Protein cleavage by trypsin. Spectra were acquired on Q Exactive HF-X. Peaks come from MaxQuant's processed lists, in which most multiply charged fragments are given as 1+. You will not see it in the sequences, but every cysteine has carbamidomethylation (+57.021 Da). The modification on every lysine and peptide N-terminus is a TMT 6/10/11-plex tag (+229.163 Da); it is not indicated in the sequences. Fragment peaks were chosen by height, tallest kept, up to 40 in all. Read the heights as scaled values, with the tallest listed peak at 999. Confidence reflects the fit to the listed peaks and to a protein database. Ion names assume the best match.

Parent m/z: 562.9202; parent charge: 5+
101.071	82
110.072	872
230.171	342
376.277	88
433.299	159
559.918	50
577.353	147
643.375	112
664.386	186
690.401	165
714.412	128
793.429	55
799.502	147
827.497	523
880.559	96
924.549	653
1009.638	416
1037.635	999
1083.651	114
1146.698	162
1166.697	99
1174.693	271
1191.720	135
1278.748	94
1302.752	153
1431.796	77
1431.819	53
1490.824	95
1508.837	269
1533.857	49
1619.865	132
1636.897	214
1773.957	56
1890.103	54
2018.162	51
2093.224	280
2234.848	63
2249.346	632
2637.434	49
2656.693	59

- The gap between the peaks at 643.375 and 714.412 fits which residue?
  Gap of 71.037 observed, consistent with residue mass 71.037 for alanine (A).

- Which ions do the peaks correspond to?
  y1 376.277
y2 433.299
y4 577.353
y5 664.386
y6 793.429
y8 1278.748
y9++ 690.401
y10 1508.837
y11 1636.897
y12 1773.957
b3 643.375
b4 714.412
b5 827.497
b6 924.549
b7 1037.635
b8 1174.693
b9 1302.752
b10 1431.796
b12 1890.103
b13 2018.162
y10-H2O 1490.824
y11-NH3 1619.865
a5 799.502
a7 1009.638
a8 1146.698
Q immonium 101.071
H immonium 110.072
whole tag 230.171

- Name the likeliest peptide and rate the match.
  RQEALPLHQETKQESGSGK
P(correct): 99%
Runners-up: n/a

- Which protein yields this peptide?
  Kinectin (KTN1, Q86UP2), residues 190 to 208.